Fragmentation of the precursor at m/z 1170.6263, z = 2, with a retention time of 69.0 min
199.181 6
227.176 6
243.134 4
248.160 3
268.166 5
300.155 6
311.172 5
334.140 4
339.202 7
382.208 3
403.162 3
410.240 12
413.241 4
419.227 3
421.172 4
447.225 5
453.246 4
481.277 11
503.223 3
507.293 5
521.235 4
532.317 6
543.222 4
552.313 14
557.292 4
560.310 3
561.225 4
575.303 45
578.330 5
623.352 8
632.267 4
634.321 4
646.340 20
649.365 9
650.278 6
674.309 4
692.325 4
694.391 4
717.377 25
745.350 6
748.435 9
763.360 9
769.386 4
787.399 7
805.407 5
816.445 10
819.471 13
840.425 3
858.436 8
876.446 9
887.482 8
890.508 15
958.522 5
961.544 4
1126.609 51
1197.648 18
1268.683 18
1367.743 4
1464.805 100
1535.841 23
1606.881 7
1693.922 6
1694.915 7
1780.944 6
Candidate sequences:
  LLEGFSSAAPVAAPAAAVAAPTETK (0.99)
Modified residues: none | Chemical formula: C105H170N26O34 | Calculated mass: 2339.2373 Da | Precursor mass error: +0.3 ppm | Share of listed intensity explained: 76% | Organism: Entamoeba histolytica | Order not shown by the fragments: E3-G4, P14-A15, P21-E23, T24-K25
Peaks accounted for:
a2 199.18
b2 227.18
internal LE 243.13
y2 248.16
internal APV 268.17
internal LEG 300.16
internal AAPA 311.17
internal EGF 334.14
internal AAPV 339.20
internal PAAAV 410.24
b4 413.24
internal EGFS 421.17
internal LEGF 447.23
internal PAAAVA 481.28
internal PVAAPA 507.29
a5 532.32
y5-H2O 557.29
b5 560.31
y5 575.30
y6 646.34
y7 717.38
b8-H2O 787.40
b8 805.41
y8 816.45
b9-H2O 858.44
b9 876.45
y9 887.48
y10 958.52
y12 1126.61
y13 1197.65
y14 1268.68
y15 1367.74
y16 1464.81
y17 1535.84
y18 1606.88
y19 1693.92
b19 1694.92
y20 1780.94

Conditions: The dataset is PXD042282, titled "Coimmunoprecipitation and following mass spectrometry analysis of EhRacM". The sample was prepared from Entamoeba histolytica HM-1:IMSS. Conditions of this sample: strain: HM-1:IMSS; material: trophozoites; genotype: HA-EhRacM overexpression; treatment: DSP crosslinking; medium: BIS medium; extract: anti-HA co-immunoprecipitation eluate. Digest: trypsin. Acquired on Orbitrap Fusion Lumos.